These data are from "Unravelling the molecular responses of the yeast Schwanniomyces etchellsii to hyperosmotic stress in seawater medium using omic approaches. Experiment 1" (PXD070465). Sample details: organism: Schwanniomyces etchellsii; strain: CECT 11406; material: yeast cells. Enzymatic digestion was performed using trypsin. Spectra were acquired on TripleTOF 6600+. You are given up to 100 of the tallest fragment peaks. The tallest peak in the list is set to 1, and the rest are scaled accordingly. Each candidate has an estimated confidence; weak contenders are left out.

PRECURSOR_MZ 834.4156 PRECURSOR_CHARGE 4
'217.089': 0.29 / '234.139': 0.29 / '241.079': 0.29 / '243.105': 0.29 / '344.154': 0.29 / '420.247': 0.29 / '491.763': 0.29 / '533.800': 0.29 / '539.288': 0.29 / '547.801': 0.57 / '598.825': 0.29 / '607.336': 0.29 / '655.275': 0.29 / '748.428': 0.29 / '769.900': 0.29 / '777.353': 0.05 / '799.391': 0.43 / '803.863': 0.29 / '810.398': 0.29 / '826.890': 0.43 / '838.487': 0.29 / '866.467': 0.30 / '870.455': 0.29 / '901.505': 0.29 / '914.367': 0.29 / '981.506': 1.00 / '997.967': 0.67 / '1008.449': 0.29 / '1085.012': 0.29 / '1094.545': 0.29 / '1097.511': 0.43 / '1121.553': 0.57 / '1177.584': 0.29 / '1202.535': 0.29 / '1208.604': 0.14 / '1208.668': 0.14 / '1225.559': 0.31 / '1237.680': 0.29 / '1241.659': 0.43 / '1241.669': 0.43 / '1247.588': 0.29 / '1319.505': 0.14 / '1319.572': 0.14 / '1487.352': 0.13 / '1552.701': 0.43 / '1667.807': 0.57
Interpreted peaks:
| m/z | ion |
|---|---|
| 344.15 | internal TNQ |
| 539.29 | b10-NH3++ |
| 547.80 | b10++ |
| 769.90 | b14-NH3++ |
| 981.51 | b9 |
| 997.97 | y17++ |
| 1177.58 | y20++ |
| 1225.56 | y10 |
| 1241.66 | b11 |
| 1552.70 | y13 |
Potential peptides:
#1 RPDKANAIDLFVTNQVPTEEPEKSEYESK, probability 60%
#2 none of these, probability 40%